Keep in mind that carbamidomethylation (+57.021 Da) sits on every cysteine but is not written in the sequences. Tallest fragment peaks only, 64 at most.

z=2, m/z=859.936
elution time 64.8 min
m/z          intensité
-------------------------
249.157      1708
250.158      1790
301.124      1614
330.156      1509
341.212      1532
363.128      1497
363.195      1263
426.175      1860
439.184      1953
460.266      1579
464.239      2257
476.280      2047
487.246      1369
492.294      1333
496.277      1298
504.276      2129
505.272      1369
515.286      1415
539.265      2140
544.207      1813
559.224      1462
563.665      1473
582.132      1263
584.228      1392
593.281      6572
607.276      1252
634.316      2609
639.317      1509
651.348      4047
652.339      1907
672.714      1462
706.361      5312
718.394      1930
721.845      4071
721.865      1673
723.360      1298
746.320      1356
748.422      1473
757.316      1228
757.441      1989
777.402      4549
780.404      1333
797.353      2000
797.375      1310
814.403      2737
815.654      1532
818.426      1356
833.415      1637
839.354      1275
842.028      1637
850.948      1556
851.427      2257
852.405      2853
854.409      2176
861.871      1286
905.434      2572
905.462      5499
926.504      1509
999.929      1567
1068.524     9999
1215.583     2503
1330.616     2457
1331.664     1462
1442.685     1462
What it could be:
1. YLINFYQAIETTSR	near certain, 99%
Molecular formula: C79H119N19O24 | Monoisotopic mass: 1717.8675 Da | Explained intensity: 46% | Backbone bonds with an ion: 9 of 13 | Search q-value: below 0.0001 | Stretches of unproven order: Y1-L2, I3-N4, T12-R14
Assigned peaks: 249.157 is a2, 341.212 is internal-LIN, 363.195 is y3, 464.239 is y4, 476.280 is a4, 487.246 is b4-NH3, 504.276 is b4, 593.281 is y5, 634.316 is b5-NH3, 651.348 is b5, 706.361 is y6, 721.865 is y12²⁺, 777.402 is y7, 797.375 is b6-NH3, 814.403 is b6, 851.427 is prec-NH3²⁺, 905.462 is y8, 1068.524 is y9, 1215.583 is y10, 1442.685 is y12

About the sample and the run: Sample details: organism: Macaca fascicularis; material: sperm. enzyme=trypsin. Recorded on timsTOF Pro.